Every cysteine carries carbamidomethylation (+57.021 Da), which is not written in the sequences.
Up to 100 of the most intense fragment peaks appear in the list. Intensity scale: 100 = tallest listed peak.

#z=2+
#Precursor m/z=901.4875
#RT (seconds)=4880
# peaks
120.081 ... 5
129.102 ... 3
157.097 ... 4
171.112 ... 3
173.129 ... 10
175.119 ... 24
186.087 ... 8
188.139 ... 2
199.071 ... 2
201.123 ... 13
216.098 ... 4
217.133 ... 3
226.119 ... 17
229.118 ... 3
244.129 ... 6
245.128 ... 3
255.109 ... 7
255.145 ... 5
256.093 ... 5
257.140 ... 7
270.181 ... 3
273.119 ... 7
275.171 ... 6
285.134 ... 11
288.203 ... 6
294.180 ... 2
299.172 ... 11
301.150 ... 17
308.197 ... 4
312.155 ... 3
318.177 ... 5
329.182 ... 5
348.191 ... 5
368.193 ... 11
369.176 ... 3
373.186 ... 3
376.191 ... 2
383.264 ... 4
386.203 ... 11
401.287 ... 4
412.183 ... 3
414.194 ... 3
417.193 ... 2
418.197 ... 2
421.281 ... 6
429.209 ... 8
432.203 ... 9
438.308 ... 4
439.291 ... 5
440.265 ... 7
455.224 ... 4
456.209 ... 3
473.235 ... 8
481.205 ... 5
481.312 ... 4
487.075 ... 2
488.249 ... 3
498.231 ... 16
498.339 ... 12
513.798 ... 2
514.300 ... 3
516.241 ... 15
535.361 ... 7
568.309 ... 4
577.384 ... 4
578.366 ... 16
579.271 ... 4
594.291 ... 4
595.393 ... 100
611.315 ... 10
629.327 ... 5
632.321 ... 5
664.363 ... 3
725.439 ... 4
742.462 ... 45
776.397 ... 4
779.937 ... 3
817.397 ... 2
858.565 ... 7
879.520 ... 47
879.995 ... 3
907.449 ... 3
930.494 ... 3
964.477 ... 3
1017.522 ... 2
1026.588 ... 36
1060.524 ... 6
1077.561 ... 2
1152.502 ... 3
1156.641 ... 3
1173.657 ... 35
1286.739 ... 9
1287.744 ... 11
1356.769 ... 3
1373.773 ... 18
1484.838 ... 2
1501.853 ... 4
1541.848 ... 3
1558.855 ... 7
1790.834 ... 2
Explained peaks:
y5	595.393
y7	879.520
y6	742.462
y8	1026.588
y9	1173.657
y1	175.119
y11	1373.773
b2-H2O	226.119
b3	301.150
b5-H2O	498.231
y5-NH3	578.366
b5	516.241
internal-SL	201.123
y4	498.339
internal-LGQS	386.203
internal-LGQ	299.172
y10 isotope	1287.744
internal-FH	285.134
internal-SL-CO	173.129
b6-H2O	611.315
internal-FFH	432.203
y10	1286.739
b4	429.209
internal-GQ	186.087
y13	1558.855
y7++	440.265
internal-FH-CO	257.140
internal-GQS-H2O	255.109
internal-GQS	273.119
b9	1060.524
b2	244.129
internal-PPLL	421.281
y2	288.203
immonium F	120.081
internal-SLF	348.191
b6	629.327
internal-QSL	329.182
internal-QS	216.098
b7	776.397
y6-NH3	725.439
y4-NH3	481.312
internal-FFHF	579.271
internal-PPL	308.197
y3	401.287
internal-FP-CO	217.133
a5	488.249
internal-FP	245.128
y13++	779.937
internal-LG	171.112
y8++ isotope	514.300
y9-NH3	1156.641
b4-NH3	412.183
y8++	513.798
Hits:
* [+43.0058]-SLGQSLFFHFPPLLR, 99%
Chemical formula: C87H128N22O20 | Precursor mass error: -3.9 ppm | Share of listed intensity explained: 79%

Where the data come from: The sample is from Homo sapiens. Experimental condition: clinical group: histologically normal; time: adult; material: monocytes; extract: basic reversed-phase peptide fractionation; method: basic reversed-phase fractionation, LTQ Orbitrap Elite; fraction: 07. The fragmentation method was HCD.